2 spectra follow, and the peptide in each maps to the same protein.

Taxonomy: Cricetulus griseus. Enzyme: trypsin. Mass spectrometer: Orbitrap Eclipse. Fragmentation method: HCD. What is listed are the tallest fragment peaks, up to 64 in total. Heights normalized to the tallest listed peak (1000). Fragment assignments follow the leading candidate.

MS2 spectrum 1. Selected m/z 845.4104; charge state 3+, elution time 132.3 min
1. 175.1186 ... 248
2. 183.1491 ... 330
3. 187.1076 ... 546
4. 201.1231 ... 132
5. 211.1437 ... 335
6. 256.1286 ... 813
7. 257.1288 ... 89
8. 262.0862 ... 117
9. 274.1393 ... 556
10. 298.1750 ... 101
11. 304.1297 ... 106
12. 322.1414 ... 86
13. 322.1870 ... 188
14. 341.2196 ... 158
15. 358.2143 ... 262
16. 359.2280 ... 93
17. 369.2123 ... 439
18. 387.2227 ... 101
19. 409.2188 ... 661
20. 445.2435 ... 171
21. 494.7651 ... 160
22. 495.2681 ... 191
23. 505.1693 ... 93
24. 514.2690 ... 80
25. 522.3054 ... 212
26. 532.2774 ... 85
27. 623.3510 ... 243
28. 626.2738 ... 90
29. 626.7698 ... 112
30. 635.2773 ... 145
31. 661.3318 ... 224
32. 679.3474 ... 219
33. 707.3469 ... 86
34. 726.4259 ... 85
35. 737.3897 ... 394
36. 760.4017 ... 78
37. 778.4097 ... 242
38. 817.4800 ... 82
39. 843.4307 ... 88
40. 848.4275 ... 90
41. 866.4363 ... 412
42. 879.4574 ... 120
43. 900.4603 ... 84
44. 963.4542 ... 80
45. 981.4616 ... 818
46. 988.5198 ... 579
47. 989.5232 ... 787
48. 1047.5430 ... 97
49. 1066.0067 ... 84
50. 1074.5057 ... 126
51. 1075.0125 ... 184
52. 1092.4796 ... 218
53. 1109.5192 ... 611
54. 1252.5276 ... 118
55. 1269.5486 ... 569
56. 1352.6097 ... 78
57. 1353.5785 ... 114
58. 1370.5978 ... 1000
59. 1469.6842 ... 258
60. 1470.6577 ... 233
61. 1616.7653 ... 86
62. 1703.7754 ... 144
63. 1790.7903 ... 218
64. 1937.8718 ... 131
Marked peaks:
mz,ion
175.12,y1
322.19,y2
409.22,y3
522.31,y4
623.35,y5
737.39,y6
866.44,y7
981.46,y8
1109.52,y9
1269.55,y10
635.28,y10++
1370.60,y11
1703.78,y14
1790.79,y15
1937.87,y16
1074.51,y18++
187.11,b2
274.14,b3
387.22,b4
848.43,y7-H2O
963.45,y8-H2O
1252.53,y10-NH3
626.27,y10-H2O++
626.77,y10-NH3++
1353.58,y11-NH3
256.13,b3-H2O
369.21,b4-H2O
1047.54,b10-H2O
359.23,a4
183.15,int. LP-CO
201.12,int. SL
211.14,int. LP
262.09,int. TC[Carbamidomethyl]
298.18,int. SLP
304.13,int. FSS-H2O
322.14,int. FSS
358.21,int. PIF
445.24,int. PIFS
505.17,int. TC[Carbamidomethyl]QD
532.28,int. PIFSS
679.35,int. PIFSSF
1075.01,y18++ M+1
Interpretation: SVSLPIFSSFVTC[Carbamidomethyl]QDENTLSFR
Assignment confidence: firm
Other candidates: -

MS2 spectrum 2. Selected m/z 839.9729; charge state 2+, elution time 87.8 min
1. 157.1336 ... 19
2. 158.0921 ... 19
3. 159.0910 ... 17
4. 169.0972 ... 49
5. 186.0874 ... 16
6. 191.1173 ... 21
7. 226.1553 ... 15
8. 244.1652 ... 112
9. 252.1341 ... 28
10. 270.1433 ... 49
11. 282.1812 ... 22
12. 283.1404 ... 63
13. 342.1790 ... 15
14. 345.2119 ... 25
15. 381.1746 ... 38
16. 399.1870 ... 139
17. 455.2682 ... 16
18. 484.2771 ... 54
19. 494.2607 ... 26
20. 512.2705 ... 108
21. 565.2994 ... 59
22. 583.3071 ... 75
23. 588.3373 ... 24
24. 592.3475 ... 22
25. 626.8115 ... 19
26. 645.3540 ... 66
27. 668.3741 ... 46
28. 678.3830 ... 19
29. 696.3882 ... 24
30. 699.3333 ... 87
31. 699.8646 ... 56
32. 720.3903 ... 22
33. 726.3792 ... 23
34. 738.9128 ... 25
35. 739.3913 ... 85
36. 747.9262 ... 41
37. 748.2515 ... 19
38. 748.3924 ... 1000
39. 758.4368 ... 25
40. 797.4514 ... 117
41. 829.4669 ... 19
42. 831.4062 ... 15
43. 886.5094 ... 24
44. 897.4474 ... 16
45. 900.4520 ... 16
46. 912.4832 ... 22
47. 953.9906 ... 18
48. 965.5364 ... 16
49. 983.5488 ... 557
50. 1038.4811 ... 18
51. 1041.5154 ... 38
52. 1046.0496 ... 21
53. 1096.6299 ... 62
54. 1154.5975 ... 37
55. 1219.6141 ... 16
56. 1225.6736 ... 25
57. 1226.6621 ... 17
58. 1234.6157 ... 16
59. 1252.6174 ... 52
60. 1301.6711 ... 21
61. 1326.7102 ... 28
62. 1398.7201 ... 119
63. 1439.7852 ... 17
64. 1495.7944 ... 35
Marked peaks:
mz,ion
588.34,y6
645.35,y7
758.44,y8
829.47,y9
886.51,y10
983.55,y11
1096.63,y12
1225.67,y13
1326.71,y14
282.18,b3
583.31,b6
696.39,b7
965.54,y11-H2O
738.91,y16-H2O++
739.39,y16-NH3++
565.30,b6-H2O
678.38,b7-H2O
157.13,a2
252.13,int. PAT-H2O
270.14,int. PAT
399.19,int. PATE
512.27,int. PATEI
Interpretation: ALPATEIPGALGPVTSGK
Assignment confidence: firm
Other candidates: -
Probably mixed in: NAPPFLEDPNQLTPK (2+, m/z 840.93): b2 186.09, y2 244.17, b3 283.14, y3 345.21, y7 797.45, y9 1041.52, y10 1154.60, y11 1301.67, y12 1398.72

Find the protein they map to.
Ribosomal L1 domain-containing protein 1 (Rsl1d1, G3GWL7).

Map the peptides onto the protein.
SVSLPIFSSFVTCQDENTLSFR (254-275), ALPATEIPGALGPVTSGK (388-405).

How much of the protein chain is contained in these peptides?
40 of 442 residues; coverage 9%.